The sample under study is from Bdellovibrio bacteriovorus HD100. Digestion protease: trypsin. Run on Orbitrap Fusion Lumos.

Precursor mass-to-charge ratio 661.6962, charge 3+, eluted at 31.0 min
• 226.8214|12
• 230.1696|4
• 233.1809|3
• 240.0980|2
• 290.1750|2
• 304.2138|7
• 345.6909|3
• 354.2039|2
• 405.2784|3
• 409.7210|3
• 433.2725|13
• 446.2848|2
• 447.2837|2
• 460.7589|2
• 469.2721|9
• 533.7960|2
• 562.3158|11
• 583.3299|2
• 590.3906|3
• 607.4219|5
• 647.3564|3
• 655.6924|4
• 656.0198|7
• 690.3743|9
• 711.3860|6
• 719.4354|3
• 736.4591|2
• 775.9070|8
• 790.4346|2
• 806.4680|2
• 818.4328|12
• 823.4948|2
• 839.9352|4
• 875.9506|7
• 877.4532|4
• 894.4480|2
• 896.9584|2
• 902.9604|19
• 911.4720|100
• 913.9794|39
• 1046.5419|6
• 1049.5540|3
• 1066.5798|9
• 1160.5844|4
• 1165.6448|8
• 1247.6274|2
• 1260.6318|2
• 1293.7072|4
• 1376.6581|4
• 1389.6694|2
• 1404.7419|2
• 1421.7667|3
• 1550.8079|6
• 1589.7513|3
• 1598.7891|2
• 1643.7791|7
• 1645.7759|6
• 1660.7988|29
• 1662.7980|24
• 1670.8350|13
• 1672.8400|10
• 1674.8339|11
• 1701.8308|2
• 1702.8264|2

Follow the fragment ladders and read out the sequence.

The precursor m/z of 661.6962 at charge 3+ translates to a neutral mass of 1982.067 Da.

Reading the y ions from the C-terminus, with water plus a proton (19.018) as the start:
y2 607.4219: +588.4041 = perhaps K(+304.21) + R (order unknown)
y3 736.4591: +129.0372 = E
y4 823.4948: +87.0357 = S
y6 1066.5798: +243.0850 = perhaps D + Q, or E + N, or G + W (order unknown)
y7 1165.6448: +99.0650 = V
y8 1293.7072: +128.0624 = Q
y9 1421.7667: +128.0595 = Q
y10 1550.8079: +129.0412 = E
From the final y ion to the full peptide (MH+): 432.27 = Q with the terminal +304.21

b series, N-terminal end first, starting from the mass of a proton (1.007):
b1 433.2725: +432.2652 = Q with the terminal +304.21
b2 562.3158: +129.0433 = E
b3 690.3743: +128.0585 = Q
b4 818.4328: +128.0585 = Q
b6 1046.5419: +228.1091 = perhaps D + L/I, or E + V, or M + P (order unknown)
b7 1160.5844: +114.0425 = N
b8 1247.6274: +87.0430 = S
b9 1376.6581: +129.0307 = E
Delta (MH+ - H2O - last b): 588.41 = perhaps K(+304.21) + R (order unknown)

Across the two ladders, b 1046.5419 to the complement of y 1066.5798: 129.04 = E

Partial sequence: [TMTpro]-QEQQVENSE[gap 588.4041].

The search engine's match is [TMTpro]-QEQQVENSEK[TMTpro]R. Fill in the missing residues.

K[TMTpro]R accounts for the 588.4041 gap (calc. 588.403).
The whole peptide comes to 1982.068 Da, against 1982.067 measured.

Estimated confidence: 99%
Fragment ions:
- y2+, 607.4219
- y2++, 304.2138
- y3+, 736.4591
- y4+, 823.4948
- y5++, 469.2721
- y6+, 1066.5798
- y6++, 533.7960
- y7+, 1165.6448
- y7++, 583.3299
- y8+, 1293.7072
- y8++, 647.3564
- y9+, 1421.7667
- y9++, 711.3860
- y10+, 1550.8079
- y10++, 775.9070
- b1+, 433.2725
- b2+, 562.3158
- b3+, 690.3743
- b4+, 818.4328
- b6+, 1046.5419
- b7+, 1160.5844
- b8+, 1247.6274
- b9+, 1376.6581
- y2-NH3+, 590.3906
- y3-NH3+, 719.4354
- y4-NH3+, 806.4680
- y5-NH3++, 460.7589
- y6-NH3+, 1049.5540
- y9-NH3+, 1404.7419
- a1+, 405.2784
- a4+, 790.4346
- precursor-H2O+++, 655.6924
- precursor-NH3+++, 656.0198